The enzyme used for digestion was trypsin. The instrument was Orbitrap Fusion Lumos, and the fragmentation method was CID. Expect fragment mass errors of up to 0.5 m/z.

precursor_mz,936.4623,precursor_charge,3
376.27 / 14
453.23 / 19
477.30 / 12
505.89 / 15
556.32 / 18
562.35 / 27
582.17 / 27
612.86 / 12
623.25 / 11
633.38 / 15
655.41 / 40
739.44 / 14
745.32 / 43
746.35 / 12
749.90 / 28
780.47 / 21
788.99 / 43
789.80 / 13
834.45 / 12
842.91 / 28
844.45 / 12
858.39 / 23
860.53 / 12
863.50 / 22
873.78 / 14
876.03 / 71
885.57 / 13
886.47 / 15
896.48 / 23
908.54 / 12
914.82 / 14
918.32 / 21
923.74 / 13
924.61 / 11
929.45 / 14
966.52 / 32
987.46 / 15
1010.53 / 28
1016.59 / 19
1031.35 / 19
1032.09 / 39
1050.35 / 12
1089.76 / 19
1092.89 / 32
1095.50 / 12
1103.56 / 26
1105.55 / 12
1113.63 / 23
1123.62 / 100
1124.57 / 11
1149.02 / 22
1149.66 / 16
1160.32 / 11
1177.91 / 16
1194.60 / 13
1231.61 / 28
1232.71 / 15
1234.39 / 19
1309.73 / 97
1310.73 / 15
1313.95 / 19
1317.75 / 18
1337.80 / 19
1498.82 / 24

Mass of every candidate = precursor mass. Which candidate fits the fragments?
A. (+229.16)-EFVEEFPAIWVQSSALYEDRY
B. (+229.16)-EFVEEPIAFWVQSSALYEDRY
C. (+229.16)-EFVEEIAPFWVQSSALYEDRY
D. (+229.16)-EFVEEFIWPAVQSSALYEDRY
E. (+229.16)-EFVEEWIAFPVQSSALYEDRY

Candidate D. The b and y ion matches total 12 for A, 12 for B, 11 for C, 17 for D and 11 for E.

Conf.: firm
Assigned peaks: y_3 at 453.23, y_4 at 582.17, b_8^2 at 655.41, b_10^2 at 739.44, y_5 at 745.32, y_5 M+1 at 746.35, y_13^2 at 749.90, b_11^2 at 788.99, y_14^2 at 842.91, y_6 at 858.39, b_5 at 863.50, b_13^2 at 896.48, y_7 at 929.45, b_15-18^2 at 966.52, b_6 at 1010.53, y_8 at 1016.59, b_16^2 at 1032.09, y_9 at 1103.56, b_17^2 at 1113.63, b_7 at 1123.62, b_7 M+1 at 1124.57, y_10 at 1231.61, y_10 M+1 at 1232.71, b_8 at 1309.73, b_8 M+1 at 1310.73, b_20^2 at 1313.95, y_13 at 1498.82